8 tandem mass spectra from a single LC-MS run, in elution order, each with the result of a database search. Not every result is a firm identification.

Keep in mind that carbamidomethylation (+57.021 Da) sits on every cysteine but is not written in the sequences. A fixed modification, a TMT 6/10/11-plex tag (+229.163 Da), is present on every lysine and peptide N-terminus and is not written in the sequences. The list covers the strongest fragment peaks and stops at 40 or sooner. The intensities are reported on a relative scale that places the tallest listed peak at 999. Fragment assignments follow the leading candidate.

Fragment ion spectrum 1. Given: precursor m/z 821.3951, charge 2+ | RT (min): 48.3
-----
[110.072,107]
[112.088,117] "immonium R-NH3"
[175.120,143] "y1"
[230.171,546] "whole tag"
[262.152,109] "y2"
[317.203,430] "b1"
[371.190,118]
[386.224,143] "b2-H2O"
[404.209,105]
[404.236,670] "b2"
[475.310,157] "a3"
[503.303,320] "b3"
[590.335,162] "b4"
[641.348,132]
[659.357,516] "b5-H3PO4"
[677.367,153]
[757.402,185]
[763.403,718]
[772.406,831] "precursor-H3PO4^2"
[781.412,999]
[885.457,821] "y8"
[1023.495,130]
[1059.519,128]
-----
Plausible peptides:
- SSVSS[+79.9663]PANLNNSR (0.98)
Mass error: +2.1 ppm; Matched intensity: 64%; Backbone bonds with an ion: 7 of 12; Protein: Mineralocorticoid receptor (Nr3c2, Q8VII8); Protein positions: 295-307; Order taken from the database: P6-N11

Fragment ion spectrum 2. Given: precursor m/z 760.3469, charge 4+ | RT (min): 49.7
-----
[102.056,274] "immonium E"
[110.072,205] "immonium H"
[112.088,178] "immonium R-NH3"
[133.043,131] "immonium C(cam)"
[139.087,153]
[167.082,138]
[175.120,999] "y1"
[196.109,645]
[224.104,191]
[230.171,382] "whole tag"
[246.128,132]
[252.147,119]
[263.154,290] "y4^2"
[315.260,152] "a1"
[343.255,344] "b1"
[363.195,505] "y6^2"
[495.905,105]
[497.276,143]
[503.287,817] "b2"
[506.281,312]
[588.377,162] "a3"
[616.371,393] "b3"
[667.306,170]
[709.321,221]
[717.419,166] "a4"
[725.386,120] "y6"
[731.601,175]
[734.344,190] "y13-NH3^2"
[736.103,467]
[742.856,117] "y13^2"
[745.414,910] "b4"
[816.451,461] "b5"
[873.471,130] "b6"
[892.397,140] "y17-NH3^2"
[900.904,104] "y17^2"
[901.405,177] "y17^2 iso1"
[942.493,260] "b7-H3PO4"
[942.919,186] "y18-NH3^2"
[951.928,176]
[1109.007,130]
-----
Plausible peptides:
- ICLEAGS[+79.9663]PTGSGDQSSRGEDAEGHRR (0.85)
- ICLEAGSPT[+79.9663]GSGDQSSRGEDAEGHRR (0.05)
Mass error: +2.4 ppm; Matched intensity: 70%; Backbone bonds with an ion: 11 of 25; Protein: APC membrane recruitment protein 2 (Amer2, Q8CCJ4); Protein positions: 274-299; Order taken from the database: S7-T9, G10-D13, Q14-D20, A21-E22, G23-R25

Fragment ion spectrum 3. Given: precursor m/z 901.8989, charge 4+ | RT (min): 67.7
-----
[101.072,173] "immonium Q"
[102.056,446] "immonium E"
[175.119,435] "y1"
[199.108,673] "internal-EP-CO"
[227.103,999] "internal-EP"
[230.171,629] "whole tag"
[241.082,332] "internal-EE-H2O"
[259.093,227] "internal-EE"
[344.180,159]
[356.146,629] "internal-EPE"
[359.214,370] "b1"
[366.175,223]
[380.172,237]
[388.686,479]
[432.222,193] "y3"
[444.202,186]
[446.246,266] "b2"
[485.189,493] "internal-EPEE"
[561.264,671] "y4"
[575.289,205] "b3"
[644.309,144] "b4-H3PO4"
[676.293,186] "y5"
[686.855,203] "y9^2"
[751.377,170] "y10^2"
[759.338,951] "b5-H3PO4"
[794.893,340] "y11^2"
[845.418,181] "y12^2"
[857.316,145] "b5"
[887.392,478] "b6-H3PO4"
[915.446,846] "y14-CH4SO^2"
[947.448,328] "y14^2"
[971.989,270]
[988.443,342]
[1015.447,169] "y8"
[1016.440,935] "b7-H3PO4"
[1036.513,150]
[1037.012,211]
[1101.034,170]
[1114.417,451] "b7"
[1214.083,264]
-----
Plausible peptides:
- ESES[+79.9663]DQEPEEEIGM[+15.9949]TSEKNPQDEQER (0.99)
Mass error: +6.0 ppm; Matched intensity: 82%; Backbone bonds with an ion: 15 of 25; Protein: Isoform 3 of Ankyrin-2 (Ank2, Q8C8R3-3); Protein positions: 587-612; Order taken from the database: S4-D5, Q6-E7, P8-I12, G13-M14, N19-Q21, Q24-E25

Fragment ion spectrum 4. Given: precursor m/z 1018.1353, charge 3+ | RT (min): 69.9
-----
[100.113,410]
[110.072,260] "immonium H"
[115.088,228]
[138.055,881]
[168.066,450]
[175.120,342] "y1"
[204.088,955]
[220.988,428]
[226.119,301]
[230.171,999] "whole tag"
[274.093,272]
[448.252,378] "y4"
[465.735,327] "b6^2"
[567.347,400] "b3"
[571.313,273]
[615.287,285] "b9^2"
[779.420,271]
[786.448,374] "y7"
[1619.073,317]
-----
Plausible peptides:
- SLHEM[+15.9949]SPSDSSPSPQDATS[+79.9663]PQLATTR (0.35)
- SLHEM[+15.9949]SPSDSS[+79.9663]PSPQDATSPQLATTR (0.10)
- SLHEM[+15.9949]SPSDSSPS[+79.9663]PQDATSPQLATTR (0.05)
- SLHEM[+15.9949]SPSDSSPSPQDAT[+79.9663]SPQLATTR (0.05)

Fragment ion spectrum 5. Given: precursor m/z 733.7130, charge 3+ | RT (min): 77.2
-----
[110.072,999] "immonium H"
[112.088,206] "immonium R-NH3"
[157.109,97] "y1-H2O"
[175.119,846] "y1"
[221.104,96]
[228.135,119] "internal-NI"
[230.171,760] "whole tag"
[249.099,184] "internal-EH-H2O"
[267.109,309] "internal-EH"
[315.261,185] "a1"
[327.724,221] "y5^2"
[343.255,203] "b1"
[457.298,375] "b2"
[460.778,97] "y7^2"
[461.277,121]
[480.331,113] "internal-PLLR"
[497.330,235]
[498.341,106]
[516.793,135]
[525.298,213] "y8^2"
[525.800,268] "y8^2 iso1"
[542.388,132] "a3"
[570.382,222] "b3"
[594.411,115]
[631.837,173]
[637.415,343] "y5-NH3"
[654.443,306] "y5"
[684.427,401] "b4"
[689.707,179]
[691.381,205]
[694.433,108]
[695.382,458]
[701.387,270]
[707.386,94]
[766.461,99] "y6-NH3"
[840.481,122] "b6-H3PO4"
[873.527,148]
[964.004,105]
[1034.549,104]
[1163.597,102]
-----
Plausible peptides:
- LNINSS[+79.9663]PDEHEPLLRR (0.80)
- LNINS[+79.9663]SPDEHEPLLRR (0.20)
Protein: Bone morphogenetic protein receptor type-2 (Bmpr2, O35607); Protein positions: 858-873

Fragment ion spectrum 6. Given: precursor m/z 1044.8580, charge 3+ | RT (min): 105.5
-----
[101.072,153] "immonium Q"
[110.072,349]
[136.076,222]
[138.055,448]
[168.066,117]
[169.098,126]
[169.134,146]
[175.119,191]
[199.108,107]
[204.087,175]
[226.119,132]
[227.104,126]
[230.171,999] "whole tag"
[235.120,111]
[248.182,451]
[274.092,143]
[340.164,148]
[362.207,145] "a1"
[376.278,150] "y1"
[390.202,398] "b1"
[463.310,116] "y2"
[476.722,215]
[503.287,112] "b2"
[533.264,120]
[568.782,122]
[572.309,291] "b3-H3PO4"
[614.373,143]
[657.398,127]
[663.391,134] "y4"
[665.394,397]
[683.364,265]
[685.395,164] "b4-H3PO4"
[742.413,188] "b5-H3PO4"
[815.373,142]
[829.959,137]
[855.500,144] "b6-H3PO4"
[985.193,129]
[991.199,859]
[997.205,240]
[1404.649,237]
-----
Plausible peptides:
- CLS[+79.9663]IGIQVDDAEEPEKM[+15.9949]AESK (0.90)
Mass error: +4.6 ppm; Matched intensity: 33%; Backbone bonds with an ion: 5 of 20; Protein: Disks large-associated protein 1 (Dlgap1, Q9D415); Protein positions: 664-684; Order taken from the database: S3-M17, A18-E19

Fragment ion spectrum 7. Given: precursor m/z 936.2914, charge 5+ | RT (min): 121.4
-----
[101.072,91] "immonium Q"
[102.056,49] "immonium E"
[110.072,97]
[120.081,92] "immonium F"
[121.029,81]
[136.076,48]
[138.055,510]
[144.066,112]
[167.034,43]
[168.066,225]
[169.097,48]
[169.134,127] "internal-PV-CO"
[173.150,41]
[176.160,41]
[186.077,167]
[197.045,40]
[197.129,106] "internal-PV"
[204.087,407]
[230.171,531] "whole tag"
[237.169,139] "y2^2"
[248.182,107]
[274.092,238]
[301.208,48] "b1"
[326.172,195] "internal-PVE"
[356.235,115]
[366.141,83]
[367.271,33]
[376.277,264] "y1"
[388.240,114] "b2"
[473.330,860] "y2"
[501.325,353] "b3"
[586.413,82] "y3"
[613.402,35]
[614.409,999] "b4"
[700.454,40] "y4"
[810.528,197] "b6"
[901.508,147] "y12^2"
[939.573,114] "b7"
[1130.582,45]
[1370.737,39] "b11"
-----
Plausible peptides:
- ASLLPVETSQDLEDKM[+15.9949]EGSFGS[+79.9663]PSKQESSENLPK (0.55)
- ASLLPVETSQDLEDKM[+15.9949]EGS[+79.9663]FGSPSKQESSENLPK (0.15)
- ASLLPVET[+79.9663]SQDLEDKM[+15.9949]EGSFGSPSKQESSENLPK (0.10)
- ASLLPVETS[+79.9663]QDLEDKM[+15.9949]EGSFGSPSKQESSENLPK (0.10)
Protein: Activating transcription factor 7-interacting protein 1 (Atf7ip, Q7TT18); Protein positions: 493-526

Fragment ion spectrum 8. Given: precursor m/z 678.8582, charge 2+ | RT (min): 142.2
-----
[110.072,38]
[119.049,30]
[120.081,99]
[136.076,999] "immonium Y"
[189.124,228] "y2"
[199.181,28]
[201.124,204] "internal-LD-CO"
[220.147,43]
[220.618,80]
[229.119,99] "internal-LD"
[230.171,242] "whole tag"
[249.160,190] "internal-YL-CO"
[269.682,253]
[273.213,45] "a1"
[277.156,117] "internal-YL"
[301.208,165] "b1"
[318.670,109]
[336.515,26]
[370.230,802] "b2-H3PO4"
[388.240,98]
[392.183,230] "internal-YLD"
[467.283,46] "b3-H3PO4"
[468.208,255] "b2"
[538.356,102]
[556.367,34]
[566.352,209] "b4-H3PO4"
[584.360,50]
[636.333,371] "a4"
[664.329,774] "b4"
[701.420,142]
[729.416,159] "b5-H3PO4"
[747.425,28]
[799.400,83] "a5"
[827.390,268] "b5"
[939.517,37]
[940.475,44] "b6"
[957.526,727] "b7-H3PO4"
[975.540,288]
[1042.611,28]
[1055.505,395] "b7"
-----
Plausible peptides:
- AS[+79.9663]PVYLDILG (0.99)
Mass error: +5.7 ppm; Matched intensity: 81%; Backbone bonds with an ion: 7 of 9; Protein: BDNF/NT-3 growth factors receptor (Ntrk2, P15209); Protein positions: 812-821; Order taken from the database: P3-V4, L9-G10

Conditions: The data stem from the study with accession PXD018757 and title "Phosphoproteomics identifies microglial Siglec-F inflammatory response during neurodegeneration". Species sampled: Mus musculus. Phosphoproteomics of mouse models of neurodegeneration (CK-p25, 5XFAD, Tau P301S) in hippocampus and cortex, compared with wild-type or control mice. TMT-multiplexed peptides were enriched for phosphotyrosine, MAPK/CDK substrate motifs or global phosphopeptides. The sample: method: TMT labelled, phosphopeptide enrichment, LC-MS/MS. Digested with trypsin. Which fragmentation method? HCD.